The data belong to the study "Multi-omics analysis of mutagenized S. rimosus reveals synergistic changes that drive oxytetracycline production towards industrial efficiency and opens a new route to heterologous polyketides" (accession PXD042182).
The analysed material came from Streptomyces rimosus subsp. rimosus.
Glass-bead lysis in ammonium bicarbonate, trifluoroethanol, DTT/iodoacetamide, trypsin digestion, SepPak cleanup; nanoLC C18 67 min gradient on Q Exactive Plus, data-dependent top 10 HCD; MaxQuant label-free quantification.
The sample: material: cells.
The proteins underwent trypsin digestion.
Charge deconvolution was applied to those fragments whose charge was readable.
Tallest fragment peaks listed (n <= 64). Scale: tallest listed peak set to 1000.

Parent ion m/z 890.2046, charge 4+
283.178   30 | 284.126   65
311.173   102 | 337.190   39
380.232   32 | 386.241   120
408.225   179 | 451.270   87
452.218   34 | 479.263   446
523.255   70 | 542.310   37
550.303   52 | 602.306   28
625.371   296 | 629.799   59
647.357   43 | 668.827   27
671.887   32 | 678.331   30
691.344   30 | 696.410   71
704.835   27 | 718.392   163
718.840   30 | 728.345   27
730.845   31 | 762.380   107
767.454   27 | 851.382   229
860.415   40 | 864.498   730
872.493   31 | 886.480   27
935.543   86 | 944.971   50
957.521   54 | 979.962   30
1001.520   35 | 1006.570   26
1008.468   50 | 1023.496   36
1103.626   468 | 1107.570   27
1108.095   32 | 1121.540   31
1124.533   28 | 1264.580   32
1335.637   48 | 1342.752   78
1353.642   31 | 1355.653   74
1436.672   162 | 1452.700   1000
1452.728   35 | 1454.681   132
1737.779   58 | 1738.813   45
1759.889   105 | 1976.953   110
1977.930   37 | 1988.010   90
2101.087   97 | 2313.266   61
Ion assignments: y4 at 386.241 | y7 +PAA at 625.371 | y8 +A at 696.410 | y9 +A at 767.454 | y10 +P at 864.498 | y11 +A at 935.543 | y12 +A at 1006.570 | y13 +P at 1103.626 | y16 +PAA at 1342.752 | y16++ at 671.887 | b10 at 1023.496 | b11 +T at 1124.533 | b14 +GTA at 1353.642 | b15 +T at 1454.681 | b18 +PDA at 1737.779 | b21 +PAA at 1976.953 | b13-H2O at 1264.580 | b14-H2O at 1335.637 | b15-H2O at 1436.672 | b15-H2O++ at 718.840 | b18-H2O++ at 860.415 | b21-H2O++ at 979.962 | int(PDA) at 284.126 | int(APAA) at 311.173 | int(PAAP) at 337.190 | int(PAAPA) at 408.225 | int(PDAPA) at 452.218 | int(PAAPAA) at 479.263 | int(PDAPAA) at 523.255
Candidate sequences: {"EAGTAEVVHETGTATPDAPAAPAAPAAPAAPAAPAAPAAK": "very likely"}
Elemental formula: C155H245N43O53; Theoretical neutral mass: 3556.7798 Da; Error: +2.7 ppm; Intensity explained: 55%; Cleavages seen: 15 of 39; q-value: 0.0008; Taxon: Streptomyces rimosus; Measured neutral mass: 3556.789 Da; Residues whose order the peaks leave open: E1-E10, G12-A14, P16-A18, P19-A21, P22-A24, P25-A27, P34-A36, P37-K40